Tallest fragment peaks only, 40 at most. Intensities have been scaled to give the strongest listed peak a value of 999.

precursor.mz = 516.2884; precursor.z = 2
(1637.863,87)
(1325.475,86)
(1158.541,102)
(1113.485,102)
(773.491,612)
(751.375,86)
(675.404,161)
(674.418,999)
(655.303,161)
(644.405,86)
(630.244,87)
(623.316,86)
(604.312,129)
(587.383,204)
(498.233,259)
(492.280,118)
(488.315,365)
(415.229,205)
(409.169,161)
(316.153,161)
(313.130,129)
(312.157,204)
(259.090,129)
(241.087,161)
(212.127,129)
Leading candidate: EEVSVEVLK
Probability: 0.99
Could also be: n/a
Formula: C45H78N10O17; Cleavages seen: 4 of 8; Precursor neutral mass: 1030.562 Da; Order not fixed by the main ion series: E6-K9
Peak assignments: 241.087 b2-H2O, 316.153 internal EVS, 488.315 y4, 587.383 y5, 655.303 b6-H2O, 674.418 y6, 773.491 y7

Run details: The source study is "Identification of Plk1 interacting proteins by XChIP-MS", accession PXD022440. This one is from Xenopus laevis. Experimental condition: material: chromatin immunoprecipitate from sperm nuclei replicated in egg extract; extract: formaldehyde cross-linked chromatin immunoprecipitation, in-gel tryptic digest. Enzymatic digestion was performed using trypsin. Mass spectrometer: TripleTOF 4600.